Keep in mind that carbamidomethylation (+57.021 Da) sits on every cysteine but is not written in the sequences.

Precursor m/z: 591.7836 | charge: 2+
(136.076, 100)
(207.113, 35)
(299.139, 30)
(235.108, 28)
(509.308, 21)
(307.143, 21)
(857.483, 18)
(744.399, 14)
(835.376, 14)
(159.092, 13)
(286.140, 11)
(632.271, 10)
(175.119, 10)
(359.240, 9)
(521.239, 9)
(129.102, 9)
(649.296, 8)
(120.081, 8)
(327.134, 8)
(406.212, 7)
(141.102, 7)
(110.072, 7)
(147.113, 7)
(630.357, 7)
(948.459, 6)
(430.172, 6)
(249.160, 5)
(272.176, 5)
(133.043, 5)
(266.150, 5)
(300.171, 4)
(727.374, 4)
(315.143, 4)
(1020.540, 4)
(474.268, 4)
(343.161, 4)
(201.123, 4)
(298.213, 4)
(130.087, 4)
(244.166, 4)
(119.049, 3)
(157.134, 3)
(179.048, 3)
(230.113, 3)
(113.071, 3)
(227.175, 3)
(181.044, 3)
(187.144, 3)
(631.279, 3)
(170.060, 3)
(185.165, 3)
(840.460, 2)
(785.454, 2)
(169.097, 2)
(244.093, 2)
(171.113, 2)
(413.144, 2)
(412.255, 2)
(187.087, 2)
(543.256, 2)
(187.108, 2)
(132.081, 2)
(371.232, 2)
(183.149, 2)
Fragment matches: 147.113 y1 +K, 307.143 y2 +C, 406.212 y3 +V, 521.239 y4 +D, 649.296 y5 +Q, 835.376 y6 +W, 948.459 y7 +L, 235.108 b2 +YA, 129.102 y1-H2O, 130.087 y1-NH3, 632.271 y5-NH3, 207.113 a2, 244.093 int. QD, 272.176 int. LW-CO, 300.171 int. LW, 315.143 int. WQ, 343.161 int. QDV, 430.172 int. WQD, 543.256 int. LWQD, 133.043 immonium C(cam), 136.076 immonium Y, 159.092 immonium W
Peptide: YALWQDVCK
Conf.: confident
Chemical formula: C54H79N13O15S
Monoisotopic mass: 1181.5539 Da
Precursor error: -1.1 ppm
Cleavages seen: 7 of 8
Measured neutral mass: 1181.553 Da

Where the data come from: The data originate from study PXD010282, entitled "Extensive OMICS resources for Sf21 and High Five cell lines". Species listed for the study: Spodoptera frugiperda and Trichoplusia ni. Proteins were proteolysed with trypsin. Multiply charged fragments may be listed at their singly charged m/z, since the data were charge-deconvoluted.